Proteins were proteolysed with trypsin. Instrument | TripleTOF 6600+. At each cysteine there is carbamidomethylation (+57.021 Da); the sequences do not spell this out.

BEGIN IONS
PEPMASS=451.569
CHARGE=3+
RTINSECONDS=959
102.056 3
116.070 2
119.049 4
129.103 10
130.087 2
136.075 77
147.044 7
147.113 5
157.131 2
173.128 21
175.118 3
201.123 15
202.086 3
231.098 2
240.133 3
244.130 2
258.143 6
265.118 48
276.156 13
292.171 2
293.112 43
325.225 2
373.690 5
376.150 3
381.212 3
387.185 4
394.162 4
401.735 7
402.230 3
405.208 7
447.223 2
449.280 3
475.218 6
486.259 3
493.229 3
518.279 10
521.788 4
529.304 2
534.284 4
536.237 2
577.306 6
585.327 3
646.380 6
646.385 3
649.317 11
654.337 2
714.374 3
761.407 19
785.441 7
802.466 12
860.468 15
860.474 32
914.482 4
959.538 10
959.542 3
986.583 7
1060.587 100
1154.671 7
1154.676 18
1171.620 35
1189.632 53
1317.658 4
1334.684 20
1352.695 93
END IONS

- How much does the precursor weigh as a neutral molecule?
  That works out to 1351.685 Da: (m/z − 1.00728) × 3.

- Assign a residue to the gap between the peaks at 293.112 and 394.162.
  A difference of 101.050 is observed; it matches threonine (T), residue mass 101.048.

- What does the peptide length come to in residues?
  11 residues.

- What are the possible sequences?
  YETVVDKLEEK (prob. 99%)

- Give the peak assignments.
  y9	1060.587
parent	1352.695
imm Y	136.075
y10	1189.632
a2	265.118
b2	293.112
y10-H2O	1171.620
y7	860.474
int TV-CO	173.128
y6	761.407
int TV	201.123
y2	276.156
y4	518.279
y1-H2O	129.103
y5	646.380
b4-H2O	475.218
y2-H2O	258.143
y1	147.113
b3	394.162
y9-H2O^2	521.788
y3-H2O	387.185
int DKLE	486.259
b4	493.229
imm E	102.056
y6^2	381.212
y8	959.542
b3-H2O	376.150
y1-NH3	130.087
int ET	231.098
int DK	244.130

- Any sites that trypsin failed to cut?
  missed=1; after K7.